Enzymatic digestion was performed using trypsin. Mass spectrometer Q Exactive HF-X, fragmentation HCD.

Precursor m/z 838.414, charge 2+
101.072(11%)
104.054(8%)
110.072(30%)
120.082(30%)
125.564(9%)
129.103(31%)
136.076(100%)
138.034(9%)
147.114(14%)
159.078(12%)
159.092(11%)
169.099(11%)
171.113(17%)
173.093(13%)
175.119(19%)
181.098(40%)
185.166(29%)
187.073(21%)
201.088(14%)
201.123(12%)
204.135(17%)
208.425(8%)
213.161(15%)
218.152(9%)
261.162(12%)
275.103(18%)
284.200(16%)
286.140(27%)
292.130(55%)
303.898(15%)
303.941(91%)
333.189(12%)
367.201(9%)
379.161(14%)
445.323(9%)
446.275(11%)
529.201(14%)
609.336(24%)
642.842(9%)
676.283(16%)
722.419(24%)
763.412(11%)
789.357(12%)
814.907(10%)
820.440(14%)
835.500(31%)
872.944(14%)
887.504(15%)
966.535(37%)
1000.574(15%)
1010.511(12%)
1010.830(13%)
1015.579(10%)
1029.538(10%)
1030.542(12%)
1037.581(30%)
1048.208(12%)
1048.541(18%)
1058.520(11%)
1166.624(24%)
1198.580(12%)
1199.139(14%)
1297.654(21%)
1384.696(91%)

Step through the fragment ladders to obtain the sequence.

Precursor (2+) at m/z 838.414: neutral mass 1674.813 Da.

y ladder, starting at 19.018 for water plus a proton, read from the C-terminus:
y1 175.119: +156.101 = R
y3 333.189: +158.070 = tentatively A + S, or G + T, order unknown
y4 446.275: +113.086 = L/I
y5 609.336: +163.061 = Y
y6 722.419: +113.083 = L/I
y7 835.500: +113.081 = L/I
y8 966.535: +131.035 = M
y9 1037.581: +71.046 = A
y10 1166.624: +129.043 = E
y11 1297.654: +131.030 = M
y12 1384.696: +87.042 = S
What is left from the last y ion to MH+: 291.12 = tentatively Q + Y, order unknown

Take a proton (1.007) as the start and read the b series from the N-terminus:
b2 292.130: +291.123 = tentatively Q + Y, order unknown
b3 379.161: +87.031 = S

Putting the steps together: {291.123}SMEAMLLYL{158.070}R. This is not a full sequence. Read L as L or I.

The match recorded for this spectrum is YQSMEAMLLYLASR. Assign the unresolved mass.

The gap of 291.123 is YQ, calculated 291.122.
The gap of 158.070 is AS, calculated 158.069.
The whole peptide comes to 1674.811 Da, against 1674.813 measured.

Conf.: confident
Identified fragments:
  101.072 imm Q
  104.054 imm M
  136.076 imm Y
  175.119 y1
  275.103 b2-17
  292.130 b2
  333.189 y3
  379.161 b3
  446.275 y4
  609.336 y5
  722.419 y6
  835.500 y7
  966.535 y8
  1037.581 y9
  1166.624 y10
  1297.654 y11
  1384.696 y12